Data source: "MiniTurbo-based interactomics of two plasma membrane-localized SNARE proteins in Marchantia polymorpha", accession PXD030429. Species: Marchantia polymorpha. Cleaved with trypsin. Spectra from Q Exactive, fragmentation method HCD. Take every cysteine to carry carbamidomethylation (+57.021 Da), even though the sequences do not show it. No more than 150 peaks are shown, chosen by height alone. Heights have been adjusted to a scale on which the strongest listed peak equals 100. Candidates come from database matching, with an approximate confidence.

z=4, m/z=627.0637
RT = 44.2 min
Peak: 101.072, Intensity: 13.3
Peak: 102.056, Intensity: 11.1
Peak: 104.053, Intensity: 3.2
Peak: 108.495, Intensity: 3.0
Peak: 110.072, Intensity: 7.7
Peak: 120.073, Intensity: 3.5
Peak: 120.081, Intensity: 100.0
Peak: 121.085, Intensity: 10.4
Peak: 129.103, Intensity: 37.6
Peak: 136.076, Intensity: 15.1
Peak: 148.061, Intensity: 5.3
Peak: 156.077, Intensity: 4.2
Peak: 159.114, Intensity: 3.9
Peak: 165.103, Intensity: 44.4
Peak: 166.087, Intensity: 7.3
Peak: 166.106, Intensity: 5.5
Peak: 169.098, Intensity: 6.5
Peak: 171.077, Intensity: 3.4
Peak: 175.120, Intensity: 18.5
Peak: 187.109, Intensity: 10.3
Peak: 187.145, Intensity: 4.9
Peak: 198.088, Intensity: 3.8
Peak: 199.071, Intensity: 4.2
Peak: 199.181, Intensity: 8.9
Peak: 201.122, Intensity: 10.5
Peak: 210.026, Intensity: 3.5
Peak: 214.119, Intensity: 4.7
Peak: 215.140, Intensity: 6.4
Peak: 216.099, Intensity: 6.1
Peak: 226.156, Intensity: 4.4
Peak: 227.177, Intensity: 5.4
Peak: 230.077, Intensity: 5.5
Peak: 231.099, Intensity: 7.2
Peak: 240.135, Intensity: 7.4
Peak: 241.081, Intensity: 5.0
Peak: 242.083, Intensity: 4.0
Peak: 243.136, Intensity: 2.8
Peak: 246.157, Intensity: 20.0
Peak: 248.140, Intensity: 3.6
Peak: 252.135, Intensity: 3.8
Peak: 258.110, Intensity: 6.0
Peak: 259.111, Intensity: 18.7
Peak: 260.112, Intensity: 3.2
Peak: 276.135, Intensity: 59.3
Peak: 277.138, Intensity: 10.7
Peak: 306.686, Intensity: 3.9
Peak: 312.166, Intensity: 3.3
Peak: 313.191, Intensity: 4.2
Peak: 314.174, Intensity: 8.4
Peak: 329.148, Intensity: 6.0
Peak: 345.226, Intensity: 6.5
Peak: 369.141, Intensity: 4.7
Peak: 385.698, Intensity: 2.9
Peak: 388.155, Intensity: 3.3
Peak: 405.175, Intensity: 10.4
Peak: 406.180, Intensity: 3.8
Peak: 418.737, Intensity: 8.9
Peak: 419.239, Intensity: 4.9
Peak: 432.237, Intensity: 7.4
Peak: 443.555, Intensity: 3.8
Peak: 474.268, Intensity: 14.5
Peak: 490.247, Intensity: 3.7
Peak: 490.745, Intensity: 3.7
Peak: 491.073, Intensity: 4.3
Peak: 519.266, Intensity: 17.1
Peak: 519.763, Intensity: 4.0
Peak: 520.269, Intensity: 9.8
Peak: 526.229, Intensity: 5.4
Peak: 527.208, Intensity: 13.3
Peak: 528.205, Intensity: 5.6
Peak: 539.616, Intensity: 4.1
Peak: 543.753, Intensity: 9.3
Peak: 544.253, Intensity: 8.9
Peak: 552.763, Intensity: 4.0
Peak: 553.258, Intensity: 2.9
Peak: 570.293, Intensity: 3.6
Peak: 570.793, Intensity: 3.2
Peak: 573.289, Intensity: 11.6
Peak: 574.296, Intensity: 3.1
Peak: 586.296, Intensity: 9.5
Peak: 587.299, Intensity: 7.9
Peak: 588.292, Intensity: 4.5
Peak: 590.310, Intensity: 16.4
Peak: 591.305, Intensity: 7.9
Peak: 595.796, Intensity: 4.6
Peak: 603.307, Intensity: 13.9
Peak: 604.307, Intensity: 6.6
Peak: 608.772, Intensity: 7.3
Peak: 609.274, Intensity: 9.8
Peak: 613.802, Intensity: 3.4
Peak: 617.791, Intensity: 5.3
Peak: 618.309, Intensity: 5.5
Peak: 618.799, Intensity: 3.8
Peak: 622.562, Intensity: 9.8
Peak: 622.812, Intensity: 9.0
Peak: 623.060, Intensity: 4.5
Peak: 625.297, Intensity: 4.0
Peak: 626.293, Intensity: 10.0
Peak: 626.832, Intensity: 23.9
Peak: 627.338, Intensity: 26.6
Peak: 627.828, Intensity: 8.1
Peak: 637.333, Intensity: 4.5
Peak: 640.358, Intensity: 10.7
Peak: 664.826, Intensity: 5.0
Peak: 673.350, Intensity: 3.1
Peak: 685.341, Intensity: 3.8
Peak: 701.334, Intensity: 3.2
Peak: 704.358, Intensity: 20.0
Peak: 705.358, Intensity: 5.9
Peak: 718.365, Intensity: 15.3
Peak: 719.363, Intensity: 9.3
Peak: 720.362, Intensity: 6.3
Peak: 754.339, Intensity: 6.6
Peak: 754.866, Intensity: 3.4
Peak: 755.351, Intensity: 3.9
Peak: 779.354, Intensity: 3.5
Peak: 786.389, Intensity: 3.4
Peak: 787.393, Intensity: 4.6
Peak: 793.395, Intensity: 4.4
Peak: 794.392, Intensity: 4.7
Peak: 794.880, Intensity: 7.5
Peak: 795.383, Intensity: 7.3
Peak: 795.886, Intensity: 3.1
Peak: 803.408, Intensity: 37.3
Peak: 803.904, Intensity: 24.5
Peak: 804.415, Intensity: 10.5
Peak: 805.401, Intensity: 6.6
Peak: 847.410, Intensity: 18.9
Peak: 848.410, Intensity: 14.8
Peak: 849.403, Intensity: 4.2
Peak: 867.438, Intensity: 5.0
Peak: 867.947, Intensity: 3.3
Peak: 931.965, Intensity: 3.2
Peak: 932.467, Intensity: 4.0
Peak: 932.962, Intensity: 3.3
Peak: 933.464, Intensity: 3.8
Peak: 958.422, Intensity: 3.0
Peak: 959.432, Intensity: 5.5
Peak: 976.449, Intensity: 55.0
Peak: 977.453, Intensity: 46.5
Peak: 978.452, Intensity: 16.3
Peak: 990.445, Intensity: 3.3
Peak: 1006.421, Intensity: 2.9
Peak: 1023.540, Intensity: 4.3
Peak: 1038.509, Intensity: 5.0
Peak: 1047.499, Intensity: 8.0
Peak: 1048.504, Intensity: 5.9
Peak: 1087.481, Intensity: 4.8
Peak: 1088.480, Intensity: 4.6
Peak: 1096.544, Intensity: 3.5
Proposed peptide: QSVNDVEKPPNHLNQTTEEVAR [99%]
Mods: none
Theoretical neutral mass: 2504.2255 Da
Precursor mass error: +0.1 ppm
Cleavages seen: 13 of 21
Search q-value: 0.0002
Organism: Marchantia polymorpha
Residues whose order the peaks leave open: Q1-S2, V3-V6, P10-L13, N14-Q15
Identified fragments:
ion	m/z
a1	101.072
imm(E)	102.056
imm(H)	110.072
y1	175.120
b2-H2O	198.088
b2-NH3	199.071
b2	216.099
y2	246.157
int. VND	329.148
y3	345.226
y4	474.268
b9-H2O 2+	490.247
b9-H2O 2+ iso1	490.745
b5-H2O	526.229
b5-NH3	527.208
y20 4+	573.289
b11-H2O 2+	595.796
y5	603.307
y5 iso1	604.307
precursor-H2O 4+	622.562
precursor-NH3 4+	622.812
precursor-NH3 4+ iso1	623.060
b6-H2O	625.297
b12-NH3 2+	664.826
y6	704.358
y6 iso1	705.358
b7-H2O	754.339
y13 2+	754.866
y7-H2O	787.393
y14-H2O 2+	794.392
y14-NH3 2+	794.880
y14-NH3 2+ iso1	795.383
y14-NH3 2+ iso2	795.886
y14 2+	803.408
y14 2+ iso1	803.904
y7	805.401
y15 2+	867.438
y16 2+	931.965
y16 2+ iso1	932.467
y16 2+ iso2	932.962
y16 2+ iso3	933.464
y9	1047.499
y9 iso1	1048.504
Likely interfering peptide: FQEEQASWAR, 2+, precursor 626.29. Ions: b2 276.135, b3 405.175, y3 432.237, y4 519.266, y6 718.365, y7 847.410, y8 976.449, b8 1006.421